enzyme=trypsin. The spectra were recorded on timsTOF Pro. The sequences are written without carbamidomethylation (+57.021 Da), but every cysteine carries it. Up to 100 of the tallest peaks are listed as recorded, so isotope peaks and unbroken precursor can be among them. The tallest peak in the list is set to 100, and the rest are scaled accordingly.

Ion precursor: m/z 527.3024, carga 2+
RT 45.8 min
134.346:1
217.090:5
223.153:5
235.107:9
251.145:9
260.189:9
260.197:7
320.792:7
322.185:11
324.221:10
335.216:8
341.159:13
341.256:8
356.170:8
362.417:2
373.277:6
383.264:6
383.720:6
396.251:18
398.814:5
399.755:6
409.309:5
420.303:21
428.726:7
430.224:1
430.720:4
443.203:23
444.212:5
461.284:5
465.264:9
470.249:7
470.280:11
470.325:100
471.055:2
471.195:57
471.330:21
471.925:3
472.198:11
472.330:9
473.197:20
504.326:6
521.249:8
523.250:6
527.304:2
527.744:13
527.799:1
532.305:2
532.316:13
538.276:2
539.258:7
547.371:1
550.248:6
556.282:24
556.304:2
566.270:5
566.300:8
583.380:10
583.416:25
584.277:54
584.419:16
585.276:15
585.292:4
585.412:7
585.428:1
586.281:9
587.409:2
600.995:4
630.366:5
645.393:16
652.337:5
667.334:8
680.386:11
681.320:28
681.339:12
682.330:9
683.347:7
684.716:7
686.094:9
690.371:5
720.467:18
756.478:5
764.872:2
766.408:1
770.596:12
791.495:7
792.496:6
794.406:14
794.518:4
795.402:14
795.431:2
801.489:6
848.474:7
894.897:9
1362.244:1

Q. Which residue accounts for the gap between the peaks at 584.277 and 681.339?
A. The gap amounts to 97.062; the matching residue is proline (P) at residue mass 97.053.

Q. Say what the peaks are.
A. 260.197 y2 +LK, 373.277 y3 +L, 470.325 y4 +P, 583.416 y5 +L, 720.467 y6 +H, 791.495 y7 +A, 396.251 y7(2+), 471.195 b4, 584.277 b5 +L, 681.339 b6 +P, 794.406 b7 +L, 461.284 y8-NH3(2+), 566.270 b5-H2O, 235.107 a2, 556.282 a5, 527.304 parent(2+), 322.185 int AHL, 356.170 int FAH, 471.330 y4+i, 472.198 b4+i, 472.330 y4+2i, 584.419 y5+i, 585.276 b5+i, 792.496 y7+i

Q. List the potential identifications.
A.
1) DFAHLPLLK	99%

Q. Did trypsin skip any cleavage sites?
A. None were missed.

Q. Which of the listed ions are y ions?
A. y2, y3, y4, y5, y6 and y7.

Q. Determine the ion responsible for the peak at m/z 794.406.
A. m/z 794.406: b7, the first 7 residues (DFAHLPL), charge 1+.